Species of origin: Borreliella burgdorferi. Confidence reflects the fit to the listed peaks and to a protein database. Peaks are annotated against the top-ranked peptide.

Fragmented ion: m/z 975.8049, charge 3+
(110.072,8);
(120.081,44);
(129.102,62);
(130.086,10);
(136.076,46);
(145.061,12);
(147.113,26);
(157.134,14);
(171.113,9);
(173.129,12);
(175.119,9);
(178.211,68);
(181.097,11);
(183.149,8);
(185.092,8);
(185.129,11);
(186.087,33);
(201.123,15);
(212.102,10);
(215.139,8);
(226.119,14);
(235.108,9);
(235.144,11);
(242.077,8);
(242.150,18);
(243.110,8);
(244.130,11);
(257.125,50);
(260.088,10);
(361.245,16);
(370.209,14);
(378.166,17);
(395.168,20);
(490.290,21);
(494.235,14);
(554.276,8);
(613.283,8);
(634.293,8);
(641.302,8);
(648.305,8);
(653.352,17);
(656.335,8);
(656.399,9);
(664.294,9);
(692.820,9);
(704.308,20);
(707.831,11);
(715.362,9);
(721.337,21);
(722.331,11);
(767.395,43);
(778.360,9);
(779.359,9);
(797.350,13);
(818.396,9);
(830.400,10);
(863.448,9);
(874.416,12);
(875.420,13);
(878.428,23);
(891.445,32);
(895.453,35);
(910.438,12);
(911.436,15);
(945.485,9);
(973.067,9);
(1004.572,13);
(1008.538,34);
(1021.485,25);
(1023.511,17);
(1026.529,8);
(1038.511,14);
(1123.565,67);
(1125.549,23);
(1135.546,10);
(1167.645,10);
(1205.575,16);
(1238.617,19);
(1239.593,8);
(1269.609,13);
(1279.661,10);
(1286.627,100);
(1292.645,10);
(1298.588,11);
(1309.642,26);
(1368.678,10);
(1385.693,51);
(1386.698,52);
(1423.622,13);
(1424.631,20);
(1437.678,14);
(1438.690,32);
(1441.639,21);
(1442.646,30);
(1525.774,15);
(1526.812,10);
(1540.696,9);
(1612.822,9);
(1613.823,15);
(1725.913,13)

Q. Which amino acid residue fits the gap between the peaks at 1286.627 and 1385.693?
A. A residue mass of 99.068, that of valine (V), matches the observed gap of 99.066.

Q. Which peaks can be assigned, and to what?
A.
y1: 147.113
y3: 361.245
y4: 490.290
y5: 653.352
y6: 767.395
y7: 895.453
y8: 1008.538
y9: 1123.565
y10: 1286.627
y11: 1385.693
b2: 185.129
b3: 242.150
b7: 721.337
b8: 778.360
b9: 891.445
b10: 1038.511
b11: 1125.549
b15: 1441.639
b16: 1540.696
y1-H2O: 129.102
y1-NH3: 130.086
y7-NH3: 878.428
y10-NH3: 1269.609
y11-NH3: 1368.678
y23-NH3^2+: 1298.588
b7-NH3: 704.308
b9-NH3: 874.416
b10-NH3: 1021.485
b15-H2O: 1423.622
b15-NH3: 1424.631
a2: 157.134
a9: 863.448
internal SG: 145.061
internal LG: 171.113
internal TL: 215.139
internal SGV-H2O: 226.119
internal FS: 235.108
internal SGD-H2O: 242.077
internal QN: 243.110
internal SGV: 244.130
internal SGD: 260.088
internal VYD: 378.166
imm. F: 120.081
imm. Y: 136.076
b7 isotope: 722.331
b8 isotope: 779.359
y11 isotope: 1386.698
b15 isotope: 1442.646

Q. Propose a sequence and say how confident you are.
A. ALGAM[Oxidation]NFGLFSGDSGVVYDLQNYETLK
Reliability: confident, 99%

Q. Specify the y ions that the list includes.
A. y1, y3, y4, y5, y6, y7, y8, y9, y10 and y11.

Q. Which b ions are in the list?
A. b2, b3, b7, b8, b9, b10, b11, b15 and b16.